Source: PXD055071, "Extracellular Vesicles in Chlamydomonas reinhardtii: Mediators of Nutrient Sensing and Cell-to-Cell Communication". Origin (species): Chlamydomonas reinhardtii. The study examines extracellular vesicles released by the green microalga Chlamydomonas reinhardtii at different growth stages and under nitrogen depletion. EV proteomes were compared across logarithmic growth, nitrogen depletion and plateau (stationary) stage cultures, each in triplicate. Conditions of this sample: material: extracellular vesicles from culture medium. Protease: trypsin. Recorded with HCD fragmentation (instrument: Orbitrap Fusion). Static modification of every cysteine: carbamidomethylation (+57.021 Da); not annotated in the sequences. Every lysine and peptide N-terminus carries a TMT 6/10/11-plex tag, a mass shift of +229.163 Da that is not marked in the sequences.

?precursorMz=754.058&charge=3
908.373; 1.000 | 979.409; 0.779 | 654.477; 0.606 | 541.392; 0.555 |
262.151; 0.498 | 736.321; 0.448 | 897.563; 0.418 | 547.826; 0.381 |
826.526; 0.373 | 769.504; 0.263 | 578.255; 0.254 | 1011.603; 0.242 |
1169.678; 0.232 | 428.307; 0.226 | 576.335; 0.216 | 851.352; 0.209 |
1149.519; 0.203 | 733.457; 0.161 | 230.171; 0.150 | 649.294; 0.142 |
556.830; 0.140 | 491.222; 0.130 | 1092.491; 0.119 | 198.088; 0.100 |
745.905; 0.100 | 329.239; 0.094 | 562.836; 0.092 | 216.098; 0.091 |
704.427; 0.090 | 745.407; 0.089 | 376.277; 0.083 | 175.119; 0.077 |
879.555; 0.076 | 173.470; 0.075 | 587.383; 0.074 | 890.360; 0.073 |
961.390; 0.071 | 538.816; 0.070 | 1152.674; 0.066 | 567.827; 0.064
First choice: VVILNGANTGLAGDSASGGDSR (prob. 90%)
PTMs: only the fixed ones
Molecular formula: C90[13C]4H159N28[15N]O35
Theoretical neutral mass: 2259.1658 Da
Matched intensity: 65%
Cleavages seen: 15 of 21
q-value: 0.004
Species: Chlamydomonas reinhardtii
Precursor neutral mass: 2259.152 Da
Peak annotations: y10 at 908.373 | y11 at 979.409 | b4 at 654.477 | b3 at 541.392 | y2 at 262.151 | y8 at 736.321 | y6 at 578.255 | b2 at 428.307 | y9 at 851.352 | y13 at 1149.519 | intact tag at 230.171 | y7 at 649.294 | y5 at 491.222 | y12 at 1092.491 | internal-NT-H2O at 198.088 | b1 at 329.239 | internal-NT at 216.098 | y1 at 175.119 | b7-NH3 at 879.555 | y10-H2O at 890.360 | y11-H2O at 961.390